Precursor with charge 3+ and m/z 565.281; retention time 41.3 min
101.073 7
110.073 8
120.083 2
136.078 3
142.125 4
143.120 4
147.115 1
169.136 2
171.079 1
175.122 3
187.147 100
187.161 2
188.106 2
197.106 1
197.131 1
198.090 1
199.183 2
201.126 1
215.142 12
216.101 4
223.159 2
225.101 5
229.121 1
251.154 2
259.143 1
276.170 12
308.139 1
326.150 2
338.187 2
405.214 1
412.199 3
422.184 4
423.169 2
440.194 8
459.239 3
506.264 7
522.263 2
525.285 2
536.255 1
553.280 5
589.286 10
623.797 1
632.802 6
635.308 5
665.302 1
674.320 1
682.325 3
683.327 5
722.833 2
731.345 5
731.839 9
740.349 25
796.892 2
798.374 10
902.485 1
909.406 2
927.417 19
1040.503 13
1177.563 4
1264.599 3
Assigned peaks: 187.147 = a2, 740.349 = y12++, 927.417 = y7, 1040.503 = y8, 215.142 = b2, 276.170 = y2, 589.286 = y9++, 798.374 = y6, 731.839 = y12-NH3++, 440.194 = int(NTSH), 110.073 = imm. H, 506.264 = y4, 632.802 = y10++, 731.345 = y12-H2O++, 683.327 = y11++, 635.308 = y5, 225.101 = int(SH), 216.101 = int(NT), 1177.563 = y9, 136.078 = imm. Y, 175.122 = y1, 1264.599 = y10, 251.154 = int(HI), 188.106 = int(NT-CO), 223.159 = int(HI-CO), 796.892 = y13++, 326.150 = int(TSH), 338.187 = int(SHI), 909.406 = y7-H2O, 405.214 = y3, 197.106 = int(SH-CO), 623.797 = y10-H2O++, 197.131 = b2-H2O, 198.090 = int(NT-H2O), 308.139 = int(TSH-H2O), 259.143 = y2-NH3, 674.320 = y11-H2O++
Rank 1: TINTSHIEYETETR - confident
Mods: none; Chemical formula: C71H112N20O28; Share of listed intensity explained: 84%; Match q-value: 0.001; Precursor neutral mass: 1692.821 Da; Peptide ends: one end was not made by the enzyme

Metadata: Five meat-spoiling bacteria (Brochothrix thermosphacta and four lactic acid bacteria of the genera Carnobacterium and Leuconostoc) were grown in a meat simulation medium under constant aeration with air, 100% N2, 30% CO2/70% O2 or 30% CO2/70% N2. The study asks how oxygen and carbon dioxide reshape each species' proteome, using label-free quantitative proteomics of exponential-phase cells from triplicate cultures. Conditions of this sample: material: bacterial cells; medium: meat simulation medium; time: exponential growth phase. Protease for the digest: trypsin. The spectra come from Q Exactive HF-X, and fragmentation was by HCD.